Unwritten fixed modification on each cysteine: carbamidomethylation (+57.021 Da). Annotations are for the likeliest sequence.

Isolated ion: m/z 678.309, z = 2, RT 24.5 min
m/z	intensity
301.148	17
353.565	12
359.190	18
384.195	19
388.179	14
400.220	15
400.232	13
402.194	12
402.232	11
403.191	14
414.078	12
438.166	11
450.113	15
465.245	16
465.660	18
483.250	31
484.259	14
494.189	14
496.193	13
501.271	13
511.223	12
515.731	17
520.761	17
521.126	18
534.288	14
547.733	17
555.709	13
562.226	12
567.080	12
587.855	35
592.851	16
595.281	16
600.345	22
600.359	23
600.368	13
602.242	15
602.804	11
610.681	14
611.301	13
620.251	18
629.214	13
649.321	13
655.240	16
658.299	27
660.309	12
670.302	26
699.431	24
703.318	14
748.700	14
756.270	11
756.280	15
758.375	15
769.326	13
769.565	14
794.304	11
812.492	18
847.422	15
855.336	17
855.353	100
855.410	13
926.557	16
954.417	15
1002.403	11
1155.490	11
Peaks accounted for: [(359.190, "y3"), (655.240, "y5"), (756.280, "y6"), (855.353, "y7"), (954.417, "y8"), (1155.490, "y10"), (402.194, "b4"), (501.271, "b5"), (600.345, "b6"), (658.299, "y6-H3PO4"), (384.195, "b4-H2O"), (483.250, "b5-H2O"), (301.148, "internal-NSV"), (400.220, "internal-NSVV")]
Ranked matches:
  SLNSVVTS(ph)EPDK (0.85)
  SLNSVVT(ph)SEPDK (0.15)
Modified residues: phosphorylation on S8
Chemical formula: C53H91N14O25P
Backbone bonds with an ion: 6 of 11
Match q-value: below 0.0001
Species: Homo sapiens
Order not shown by the fragments: S1-L2, N3-S4, S8-E9, P10-K12

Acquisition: The sample was sourced from Homo sapiens. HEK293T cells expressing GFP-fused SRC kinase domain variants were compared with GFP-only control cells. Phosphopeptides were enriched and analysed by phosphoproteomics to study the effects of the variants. The sample: strain: HEK293T; material: cell lysate; extract: TiO2 phosphopeptide enrichment. Proteolysis: trypsin.